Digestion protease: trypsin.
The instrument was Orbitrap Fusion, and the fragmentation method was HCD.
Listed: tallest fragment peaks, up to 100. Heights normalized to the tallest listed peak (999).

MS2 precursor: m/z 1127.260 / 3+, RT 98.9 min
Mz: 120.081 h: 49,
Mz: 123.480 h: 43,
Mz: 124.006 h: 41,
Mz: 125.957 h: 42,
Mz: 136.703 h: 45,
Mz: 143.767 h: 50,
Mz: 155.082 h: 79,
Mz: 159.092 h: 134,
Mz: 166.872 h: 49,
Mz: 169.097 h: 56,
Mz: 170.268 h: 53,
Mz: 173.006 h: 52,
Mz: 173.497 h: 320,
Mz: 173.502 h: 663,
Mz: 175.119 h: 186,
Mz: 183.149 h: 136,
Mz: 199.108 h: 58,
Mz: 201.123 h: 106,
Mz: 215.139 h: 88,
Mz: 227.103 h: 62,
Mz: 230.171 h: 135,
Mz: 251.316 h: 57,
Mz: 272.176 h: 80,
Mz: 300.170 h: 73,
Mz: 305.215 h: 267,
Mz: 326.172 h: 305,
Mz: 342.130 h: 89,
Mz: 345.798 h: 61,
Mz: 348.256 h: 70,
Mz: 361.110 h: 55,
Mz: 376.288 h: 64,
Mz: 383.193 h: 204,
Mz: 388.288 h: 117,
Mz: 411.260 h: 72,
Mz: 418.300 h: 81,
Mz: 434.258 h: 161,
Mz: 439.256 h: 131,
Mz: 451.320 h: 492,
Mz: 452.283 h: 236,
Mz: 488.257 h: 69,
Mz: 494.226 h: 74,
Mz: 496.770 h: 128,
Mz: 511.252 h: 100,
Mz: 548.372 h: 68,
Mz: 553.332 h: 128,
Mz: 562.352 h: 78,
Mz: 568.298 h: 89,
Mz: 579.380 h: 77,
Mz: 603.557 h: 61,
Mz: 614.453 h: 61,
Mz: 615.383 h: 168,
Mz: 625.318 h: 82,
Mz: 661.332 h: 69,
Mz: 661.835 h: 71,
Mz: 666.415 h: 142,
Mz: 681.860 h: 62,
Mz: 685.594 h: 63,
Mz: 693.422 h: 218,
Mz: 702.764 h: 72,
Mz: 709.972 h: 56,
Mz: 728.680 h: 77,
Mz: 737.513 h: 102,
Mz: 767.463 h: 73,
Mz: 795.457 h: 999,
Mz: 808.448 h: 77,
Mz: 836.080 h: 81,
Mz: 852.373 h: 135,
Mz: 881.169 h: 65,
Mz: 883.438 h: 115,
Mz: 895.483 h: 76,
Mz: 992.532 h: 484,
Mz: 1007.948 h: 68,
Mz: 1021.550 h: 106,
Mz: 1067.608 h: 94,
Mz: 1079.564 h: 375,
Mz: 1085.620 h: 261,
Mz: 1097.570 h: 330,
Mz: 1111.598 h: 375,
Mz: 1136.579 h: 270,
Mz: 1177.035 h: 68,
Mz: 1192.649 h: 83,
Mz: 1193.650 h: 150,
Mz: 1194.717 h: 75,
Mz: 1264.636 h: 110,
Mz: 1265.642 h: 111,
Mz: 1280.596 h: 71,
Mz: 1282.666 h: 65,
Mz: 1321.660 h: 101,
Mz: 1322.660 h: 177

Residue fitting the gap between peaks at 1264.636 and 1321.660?
Delta = 57.024; match: glycine (G) (residue mass 57.021).

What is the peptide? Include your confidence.
[+304.2071]-FTLEPEDQGPLDIEWLISPSDNQK[+304.2071], probability 0.99

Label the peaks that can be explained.
120.081 -> Imm-F, 159.092 -> Imm-W, 305.215 -> whole tag, 326.172 -> internal PLD, 342.130 -> internal PED, 383.193 -> internal GPLD, 411.260 -> internal LISP, 439.256 -> internal PLDI, 451.320 -> y1, 452.283 -> b1, 488.257 -> y6-NH3^2+, 496.770 -> y6^2+, 553.332 -> b2, 562.352 -> y2-NH3, 568.298 -> internal PLDIE, 579.380 -> y2, 666.415 -> b3, 693.422 -> y3, 767.463 -> a4, 795.457 -> b4, 808.448 -> y4, 895.483 -> y5, 992.532 -> y6, 1021.550 -> b6, 1079.564 -> y7, 1136.579 -> b7, 1192.649 -> y8, 1264.636 -> b8, 1265.642 -> b8 13C, 1321.660 -> b9

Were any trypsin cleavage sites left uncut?
Missed cleavages: none.

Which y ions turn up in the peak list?
y1, y2, y3, y4, y5, y6, y7 and y8.

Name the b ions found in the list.
b1, b2, b3, b4, b6, b7, b8 and b9.